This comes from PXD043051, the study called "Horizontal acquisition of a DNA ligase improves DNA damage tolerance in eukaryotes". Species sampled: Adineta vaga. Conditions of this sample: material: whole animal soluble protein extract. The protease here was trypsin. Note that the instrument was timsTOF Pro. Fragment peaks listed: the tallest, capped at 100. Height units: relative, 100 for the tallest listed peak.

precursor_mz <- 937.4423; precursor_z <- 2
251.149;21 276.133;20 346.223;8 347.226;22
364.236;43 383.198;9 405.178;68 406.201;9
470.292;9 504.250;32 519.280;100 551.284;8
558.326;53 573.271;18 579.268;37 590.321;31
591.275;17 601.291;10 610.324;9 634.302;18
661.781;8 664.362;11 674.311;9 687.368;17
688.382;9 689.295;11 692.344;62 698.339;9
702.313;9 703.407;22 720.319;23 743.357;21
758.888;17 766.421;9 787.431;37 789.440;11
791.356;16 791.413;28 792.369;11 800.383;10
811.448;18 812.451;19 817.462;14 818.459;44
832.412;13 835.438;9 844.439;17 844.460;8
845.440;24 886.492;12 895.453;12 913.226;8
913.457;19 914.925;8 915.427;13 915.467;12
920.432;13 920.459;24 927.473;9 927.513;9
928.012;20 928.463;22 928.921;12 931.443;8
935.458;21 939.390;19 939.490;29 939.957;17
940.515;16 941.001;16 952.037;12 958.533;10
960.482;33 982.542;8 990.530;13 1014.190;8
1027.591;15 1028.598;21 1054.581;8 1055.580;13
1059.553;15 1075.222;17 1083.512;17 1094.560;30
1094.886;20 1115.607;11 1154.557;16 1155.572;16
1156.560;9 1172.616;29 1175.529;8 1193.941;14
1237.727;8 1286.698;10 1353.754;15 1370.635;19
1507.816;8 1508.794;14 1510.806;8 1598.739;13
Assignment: FQEVSEAYEVLSDETK [confident]
Modifications: none
Calculated monoisotopic mass: 1872.8629 Da
Precursor error: +3.8 ppm
Intensity explained: 24%
Bonds covered: 10 of 15
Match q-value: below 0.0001
Observed mass: 1872.870 Da
Order not shown by the fragments: F1-Q2, S12-K16
Identified fragments:
m/z 276.13: b2
m/z 405.18: b3
m/z 504.25: b4
m/z 573.27: b5-H2O
m/z 579.27: y5
m/z 591.28: b5
m/z 692.34: y6
m/z 702.31: b6-H2O
m/z 720.32: b6
m/z 791.36: b7
m/z 791.41: y7
m/z 920.46: y8
m/z 928.92: precursor-NH3^2
m/z 1083.51: y9
m/z 1154.56: y10
m/z 1370.64: y12
m/z 1598.74: y14
Apparently also in the isolation window: LYELAIGGTAVGTGINTPK/2 at m/z 938.02, with b4 519.28, b5 590.32, b6 703.41, y8 787.43, y12 1115.61